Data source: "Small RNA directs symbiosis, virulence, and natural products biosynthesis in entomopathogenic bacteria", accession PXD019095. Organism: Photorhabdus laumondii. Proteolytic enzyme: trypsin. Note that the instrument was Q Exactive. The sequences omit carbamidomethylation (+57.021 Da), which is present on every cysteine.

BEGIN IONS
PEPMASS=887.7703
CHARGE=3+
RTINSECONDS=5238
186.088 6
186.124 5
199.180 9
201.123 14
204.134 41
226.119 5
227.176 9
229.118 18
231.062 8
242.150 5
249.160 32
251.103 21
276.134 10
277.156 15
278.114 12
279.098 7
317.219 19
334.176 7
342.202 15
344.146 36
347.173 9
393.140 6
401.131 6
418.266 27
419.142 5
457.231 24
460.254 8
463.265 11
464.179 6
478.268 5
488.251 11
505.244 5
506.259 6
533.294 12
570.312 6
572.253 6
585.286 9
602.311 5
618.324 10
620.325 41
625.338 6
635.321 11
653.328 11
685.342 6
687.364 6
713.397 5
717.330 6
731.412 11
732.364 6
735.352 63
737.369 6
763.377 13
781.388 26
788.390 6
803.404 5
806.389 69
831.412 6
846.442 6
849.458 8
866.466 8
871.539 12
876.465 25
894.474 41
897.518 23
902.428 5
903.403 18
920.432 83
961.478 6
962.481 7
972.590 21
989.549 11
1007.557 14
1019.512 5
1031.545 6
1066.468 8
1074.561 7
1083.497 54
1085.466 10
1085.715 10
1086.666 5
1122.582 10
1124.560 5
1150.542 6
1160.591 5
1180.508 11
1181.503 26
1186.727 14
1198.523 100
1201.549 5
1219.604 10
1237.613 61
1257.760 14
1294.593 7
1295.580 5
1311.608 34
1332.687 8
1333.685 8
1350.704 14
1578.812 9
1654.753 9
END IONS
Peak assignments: 204.134 y2 +GK; 317.219 y3 +L; 418.266 y4 +T; 533.294 y5 +D; 620.325 y6 +S; 735.352 y7 +D; 806.389 y8 +A; 920.432 y9 +N; 1083.497 y10 +Y; 1198.523 y11 +D; 1311.608 y12 +L; 1654.753 y15 +DDL; 277.156 b2 +YL; 334.176 b3 +G; 506.259 b5 +TA; 653.328 b6 +F; 781.388 b7 +Q; 894.474 b8 +L; 1007.557 b9 +I; 1122.582 b10 +D; 1237.613 b11 +D; 1350.704 b12 +L; 1578.812 b14 +LD; 186.124 y2-H2O; 201.123 y4-NH3++; 602.311 y6-H2O; 902.428 y9-H2O; 903.403 y9-NH3; 1066.468 y10-NH3; 1180.508 y11-H2O; 1181.503 y11-NH3; 1294.593 y12-NH3; 488.251 b5-H2O; 635.321 b6-H2O; 763.377 b7-H2O; 876.465 b8-H2O; 989.549 b9-H2O; 1219.604 b11-H2O; 1332.687 b12-H2O; 249.160 a2; 478.268 a5; 625.338 a6; 866.466 a8; 186.088 internal-NA; 199.180 internal-LI-CO; 227.176 internal-LI; 229.118 internal-ID; 231.062 internal-DD; 242.150 internal-QL; 251.103 internal-DY-CO; 276.134 internal-FQ; 278.114 internal-YN; 279.098 internal-DY; 342.202 internal-LID; 344.146 internal-IDD; 347.173 internal-AFQ; 393.140 internal-DYN; 419.142 internal-DSDT; 457.231 internal-LIDD; 460.254 internal-AFQL; 464.179 internal-DYNA; 1295.580 y12-NH3 M+1; 1333.685 b12-H2O M+1
Best match: YLGTAFQLIDDLLDYNADSDTLGK (confidence 99%)
Mods: none
Formula: C119H181N27O42
Explained intensity: 81%
Bonds covered: 20 of 23
Species: Photorhabdus laumondii
Precursor neutral mass: 2660.289 Da